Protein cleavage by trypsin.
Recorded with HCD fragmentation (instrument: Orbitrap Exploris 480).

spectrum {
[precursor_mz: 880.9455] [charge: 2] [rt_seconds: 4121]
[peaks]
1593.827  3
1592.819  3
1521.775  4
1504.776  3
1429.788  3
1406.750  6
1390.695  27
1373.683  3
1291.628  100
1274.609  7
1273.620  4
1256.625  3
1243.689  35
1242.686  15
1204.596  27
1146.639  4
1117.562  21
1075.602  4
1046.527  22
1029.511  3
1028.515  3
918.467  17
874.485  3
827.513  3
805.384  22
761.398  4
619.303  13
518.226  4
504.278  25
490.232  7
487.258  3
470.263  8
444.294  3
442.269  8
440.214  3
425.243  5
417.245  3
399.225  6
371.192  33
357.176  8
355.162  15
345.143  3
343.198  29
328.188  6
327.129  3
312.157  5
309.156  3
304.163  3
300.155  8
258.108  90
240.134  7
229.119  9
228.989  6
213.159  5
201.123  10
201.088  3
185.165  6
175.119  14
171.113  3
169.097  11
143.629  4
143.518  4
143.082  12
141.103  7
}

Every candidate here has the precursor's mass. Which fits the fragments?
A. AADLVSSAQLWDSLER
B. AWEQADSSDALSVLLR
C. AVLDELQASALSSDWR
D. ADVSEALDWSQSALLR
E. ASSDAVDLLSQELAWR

AADLVSSAQLWDSLER, listed as A. Counting the matched b and y ions gives 16 for A, 1 for B, 3 for C, 1 for D and 1 for E.

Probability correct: 99%
Assignments:
175.119  y_1 +R
304.163  y_2 +E
417.245  y_3 +L
504.278  y_4 +S
619.303  y_5 +D
805.384  y_6 +W
918.467  y_7 +L
1046.527  y_8 +Q
1117.562  y_9 +A
1204.596  y_10 +S
1291.628  y_11 +S
1390.695  y_12 +V
143.082  b_2 +AA
258.108  b_3 +D
371.192  b_4 +L
470.263  b_5 +V
1028.515  y_8-H2O
1273.620  y_11-H2O
1274.609  y_11-NH3
343.198  a_4
442.269  a_5
185.165  int. LV-CO
201.123  int. SL
213.159  int. LV
229.119  int. DL
300.155  int. ADL
328.188  int. DLV
399.225  int. ADLV
1029.511  y_8-H2O isotope